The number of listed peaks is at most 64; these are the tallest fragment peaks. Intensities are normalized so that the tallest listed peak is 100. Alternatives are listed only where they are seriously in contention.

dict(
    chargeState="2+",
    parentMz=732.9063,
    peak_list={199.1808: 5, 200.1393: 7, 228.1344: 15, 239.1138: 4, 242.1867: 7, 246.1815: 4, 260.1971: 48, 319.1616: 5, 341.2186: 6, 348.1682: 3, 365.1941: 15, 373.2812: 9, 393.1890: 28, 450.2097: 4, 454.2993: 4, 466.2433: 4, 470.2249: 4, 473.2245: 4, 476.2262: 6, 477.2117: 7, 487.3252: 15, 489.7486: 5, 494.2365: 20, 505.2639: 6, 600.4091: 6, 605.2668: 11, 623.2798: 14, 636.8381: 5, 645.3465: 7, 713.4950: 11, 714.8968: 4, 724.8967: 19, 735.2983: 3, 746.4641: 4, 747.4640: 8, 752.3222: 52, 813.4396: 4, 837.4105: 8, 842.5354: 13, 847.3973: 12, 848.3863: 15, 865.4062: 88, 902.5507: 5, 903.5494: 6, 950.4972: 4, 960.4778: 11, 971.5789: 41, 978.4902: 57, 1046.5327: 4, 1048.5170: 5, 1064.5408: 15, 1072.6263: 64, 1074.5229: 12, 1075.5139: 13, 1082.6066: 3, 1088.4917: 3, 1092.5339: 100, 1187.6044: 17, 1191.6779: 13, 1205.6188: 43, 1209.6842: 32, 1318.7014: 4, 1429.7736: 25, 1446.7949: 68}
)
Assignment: [Formyl]-INHTEELLNILK
Confidence: fairly confident
Modifications: formylation on the N-terminus
Chemical formula: C65H109N17O21
Calculated mass: 1463.7984 Da
Error: -0.2 ppm
Share of listed intensity explained: 80%
Cleavages seen: 10 of 11
Source protein: Nucleoporin NUP159 (NUP159, P40477)
Taxon: Saccharomyces cerevisiae
Fragment ions:
ion	m/z
a2	228.13
HT internal	239.11
y2-H2O	242.19
y2	260.20
LLN internal	341.22
a3	365.19
y3	373.28
b3	393.19
a4	466.24
TEEL internal	473.22
b4-H2O	476.23
b4-NH3	477.21
y4	487.33
b8 2+	489.75
b4	494.24
y5	600.41
b5-H2O	605.27
b5	623.28
y6	713.50
b6-NH3	735.30
b6	752.32
a7	837.41
y7	842.54
b7-H2O	847.40
b7-NH3	848.39
b7	865.41
a8	950.50
b8-H2O	960.48
y8	971.58
b8	978.49
a9	1064.54
y9	1072.63
b9-H2O	1074.52
b9-NH3	1075.51
b9	1092.53
b10-H2O	1187.60
y10-H2O	1191.68
b10	1205.62
y10	1209.68
b11	1318.70

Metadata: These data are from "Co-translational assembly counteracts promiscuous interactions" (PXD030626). Origin (species): Saccharomyces cerevisiae. Recorded for this sample: material: affinity pull-down eluate. Proteolytic enzyme: trypsin. For these measurements the instrument was Orbitrap Fusion Lumos. Charge deconvolution was applied to those fragments whose charge was readable.